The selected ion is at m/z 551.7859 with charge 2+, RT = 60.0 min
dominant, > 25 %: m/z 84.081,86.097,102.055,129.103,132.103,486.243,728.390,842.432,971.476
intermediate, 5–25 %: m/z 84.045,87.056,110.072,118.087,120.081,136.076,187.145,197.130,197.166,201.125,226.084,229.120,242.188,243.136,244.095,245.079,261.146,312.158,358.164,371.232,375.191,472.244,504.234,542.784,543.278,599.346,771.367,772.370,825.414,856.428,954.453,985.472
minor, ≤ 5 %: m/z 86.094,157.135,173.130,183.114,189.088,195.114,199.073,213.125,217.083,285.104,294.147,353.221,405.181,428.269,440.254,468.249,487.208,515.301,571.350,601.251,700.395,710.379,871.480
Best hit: KIEDLENEI
Estimated probability: 99%
Modifications: none | Explained intensity: 74% | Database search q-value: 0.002 | Protein: Centromere protein H (CENPH, Q9H3R5) | Residues: 81-89 | Species: Homo sapiens | Residues whose order the peaks leave open: K1-I2, D4-L5
Assignments: 84.05 imm. E-H2O | 84.08 imm. K-NH3 | 86.10 imm. L/I | 87.06 imm. N | 102.06 imm. E | 132.10 y(1) | 201.13 internal DL-CO | 217.08 internal ED-CO | 226.08 internal EN-H2O | 229.12 internal DL | 242.19 b(2) | 243.14 y(2)-H2O | 244.10 internal EN | 245.08 internal ED | 261.15 y(2) | 353.22 b(3)-H2O | 358.16 y(3)-NH3 | 371.23 b(3) | 375.19 y(3) | 468.25 b(4)-H2O | 486.24 b(8) 2+ | 487.21 y(4)-NH3 | 504.23 y(4) | 542.78 prec-H2O 2+ | 543.28 prec-NH3 2+ | 571.35 a(5) | 599.35 b(5) | 700.40 a(6) | 710.38 b(6)-H2O | 728.39 b(6) | 825.41 b(7)-NH3 | 842.43 b(7) | 954.45 b(8)-NH3 | 971.48 b(8)
Likely co-fragmented peptide: KLWSPDEEV, charge 2, m/z 551.77; its peaks: 118.09 y(1) | 428.27 b(3) | 515.30 b(4) | 856.43 b(7) | 985.47 b(8)

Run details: Species of origin: Homo sapiens. Experimental condition: run type: fraction series; strain: SK-N-MC expressing HLA-A*02:01; material: cells; health: Ewing sarcoma; treatment: interferon gamma; dose: 100 IU/mL; time: 24 h; extract: HLA class I peptides (bb7.2 immunoprecipitation); fraction: 9. Digestion protocol: none (no protease). The peptide ions were fragmented by HCD; the mass spectrometer was Orbitrap Fusion.